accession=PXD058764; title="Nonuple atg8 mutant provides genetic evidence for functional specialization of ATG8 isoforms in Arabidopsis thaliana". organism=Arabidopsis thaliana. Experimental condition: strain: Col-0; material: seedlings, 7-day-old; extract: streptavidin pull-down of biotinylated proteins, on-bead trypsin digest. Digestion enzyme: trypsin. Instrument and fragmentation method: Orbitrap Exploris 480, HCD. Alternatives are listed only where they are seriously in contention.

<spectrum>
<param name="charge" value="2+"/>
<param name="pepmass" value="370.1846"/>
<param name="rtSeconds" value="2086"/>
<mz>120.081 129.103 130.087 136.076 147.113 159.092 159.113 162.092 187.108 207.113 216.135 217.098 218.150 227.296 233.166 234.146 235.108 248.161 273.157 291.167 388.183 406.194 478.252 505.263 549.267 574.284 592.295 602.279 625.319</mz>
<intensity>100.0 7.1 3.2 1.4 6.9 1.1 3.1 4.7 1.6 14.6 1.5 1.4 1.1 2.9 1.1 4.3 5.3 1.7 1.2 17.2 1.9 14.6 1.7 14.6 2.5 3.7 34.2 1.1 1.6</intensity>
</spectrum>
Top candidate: FSVDGSK 0.99
PTMs: none
Elemental formula: C32H50N8O12
Calculated mass: 738.3548 Da
Error: -0.2 ppm
Matched intensity: 92%
Backbone bonds with an ion: 6 of 6
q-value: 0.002
Matched peaks: 147.113: y1, 234.146: y2, 291.167: y3, 406.194: y4, 505.263: y5, 592.295: y6, 235.108: b2, 129.103: y1-H2O, 130.087: y1-NH3, 216.135: y2-H2O, 273.157: y3-H2O, 388.183: y4-H2O, 574.284: y6-H2O, 217.098: b2-H2O, 207.113: a2, 159.113: internal SV-CO, 187.108: internal SV, 120.081: immonium F